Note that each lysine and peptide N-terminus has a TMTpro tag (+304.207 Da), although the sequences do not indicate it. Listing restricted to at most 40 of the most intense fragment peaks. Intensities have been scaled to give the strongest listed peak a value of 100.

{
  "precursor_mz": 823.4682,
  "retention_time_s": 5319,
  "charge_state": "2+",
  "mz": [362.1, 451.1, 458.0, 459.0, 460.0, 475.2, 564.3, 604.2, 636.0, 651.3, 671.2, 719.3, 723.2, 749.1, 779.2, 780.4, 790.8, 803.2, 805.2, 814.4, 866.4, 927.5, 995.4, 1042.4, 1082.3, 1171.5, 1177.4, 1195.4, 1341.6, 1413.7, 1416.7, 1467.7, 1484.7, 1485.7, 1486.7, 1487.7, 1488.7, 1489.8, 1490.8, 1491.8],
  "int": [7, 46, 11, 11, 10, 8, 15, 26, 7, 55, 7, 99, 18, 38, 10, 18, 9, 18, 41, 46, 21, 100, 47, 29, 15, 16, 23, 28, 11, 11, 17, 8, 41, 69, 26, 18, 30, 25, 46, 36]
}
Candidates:
#1 GLEDFESLK [0.99]
Mods: only the fixed ones; Explained intensity: 54%; Cleavages seen: 8 of 8; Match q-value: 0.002; Protein match: Serine/threonine-protein kinase 38 (STK38, Q15208); Residues: 85-93; Protein's organism: Homo sapiens; Cleavage: one end was not made by the enzyme
Ions assigned: y(5) 927.5, b(4) 719.3, y(3) 651.3, b(6) 995.4, y(1) 451.1, p-H2O 2+ 814.4, y(6) 1042.4, b(8) 1195.4, b(3) 604.2, b(8)-H2O 1177.4, b(5) 866.4, y(4) 780.4, y(7) 1171.5, y(2) 564.3, b(7) 1082.3, b(2) 475.2, b(1) 362.1

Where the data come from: Origin (species): Homo sapiens. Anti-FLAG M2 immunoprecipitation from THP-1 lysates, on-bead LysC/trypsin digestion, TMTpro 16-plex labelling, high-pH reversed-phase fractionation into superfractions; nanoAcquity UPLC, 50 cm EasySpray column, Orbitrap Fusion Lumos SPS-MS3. Experimental condition: strain: THP-1; material: cells, anti-FLAG immunoprecipitate; treatment: anti-FLAG pull-down; mixed bait: parental, FLAG-KANSL2, FLAG-KANSL3, FLAG-KAT8. The protease used was trypsin. The mass spectrometer used was Orbitrap Fusion Lumos, with CID as the fragmentation method. Low-resolution MS/MS; allow 0.5 m/z on fragment masses.